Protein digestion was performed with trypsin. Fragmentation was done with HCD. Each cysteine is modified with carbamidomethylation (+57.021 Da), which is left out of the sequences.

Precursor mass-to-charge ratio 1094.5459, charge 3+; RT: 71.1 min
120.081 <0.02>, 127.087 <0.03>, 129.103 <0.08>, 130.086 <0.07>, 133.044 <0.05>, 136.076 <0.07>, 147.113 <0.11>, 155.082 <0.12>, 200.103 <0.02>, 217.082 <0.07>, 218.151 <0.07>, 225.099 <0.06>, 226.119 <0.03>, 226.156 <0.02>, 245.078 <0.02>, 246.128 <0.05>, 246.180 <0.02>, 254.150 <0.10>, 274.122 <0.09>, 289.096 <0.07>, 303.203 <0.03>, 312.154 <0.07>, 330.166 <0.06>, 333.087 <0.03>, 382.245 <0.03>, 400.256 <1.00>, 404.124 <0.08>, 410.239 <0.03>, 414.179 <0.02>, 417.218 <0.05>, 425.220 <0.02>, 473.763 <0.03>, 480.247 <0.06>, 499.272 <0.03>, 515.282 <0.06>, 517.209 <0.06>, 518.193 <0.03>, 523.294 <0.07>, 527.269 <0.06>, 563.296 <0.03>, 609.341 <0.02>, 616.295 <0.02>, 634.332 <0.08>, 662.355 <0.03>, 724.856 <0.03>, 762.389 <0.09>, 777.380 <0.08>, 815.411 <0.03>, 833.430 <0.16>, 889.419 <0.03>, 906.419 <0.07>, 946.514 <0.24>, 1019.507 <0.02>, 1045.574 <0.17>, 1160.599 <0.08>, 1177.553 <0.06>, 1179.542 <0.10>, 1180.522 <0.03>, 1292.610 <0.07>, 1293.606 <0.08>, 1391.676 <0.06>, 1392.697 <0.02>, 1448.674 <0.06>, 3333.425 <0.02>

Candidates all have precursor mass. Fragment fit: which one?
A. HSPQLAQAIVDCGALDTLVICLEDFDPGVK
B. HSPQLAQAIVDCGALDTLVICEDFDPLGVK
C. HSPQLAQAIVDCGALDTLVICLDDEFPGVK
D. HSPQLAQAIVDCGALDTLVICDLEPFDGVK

A = HSPQLAQAIVDCGALDTLVICLEDFDPGVK. Matched fragment ions of the b and y series: 26 for A, 21 for B, 23 for C and 22 for D.

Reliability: 0.99
Identified fragments:
- 120.08: immonium F
- 127.09: int PG-CO
- 129.10: y1-H2O
- 130.09: y1-NH3
- 133.04: immonium C(cam)
- 147.11: y1
- 155.08: int PG
- 200.10: int AQ
- 217.08: int DT
- 225.10: b2
- 226.12: int PQ
- 245.08: int ED
- 246.13: int IC-CO
- 246.18: y2
- 254.15: int PGV
- 274.12: int IC
- 289.10: int CGA
- 303.20: y3
- 312.15: int LDT-H2O
- 330.17: int LDT
- 333.09: int DCG
- 382.25: y4-H2O
- 400.26: y4
- 404.12: int DCGA
- 410.24: int PQLA
- 417.22: b8^2+
- 473.76: b9^2+
- 515.28: y5
- 518.19: int CLED
- 523.29: b10^2+
- 563.30: b5
- 609.34: int PQLAQA
- 634.33: b6
- 662.36: y6
- 724.86: b14^2+
- 762.39: b7
- 777.38: y7
- 815.41: b8-H2O
- 833.43: b8
- 889.42: b17^2+
- 906.42: y8
- 946.51: b9
- 1019.51: y9
- 1045.57: b10
- 1160.60: b11
- 1179.54: y10
- 1292.61: y11
- 1293.61: y11 iso1
- 1391.68: y12
- 1448.67: b14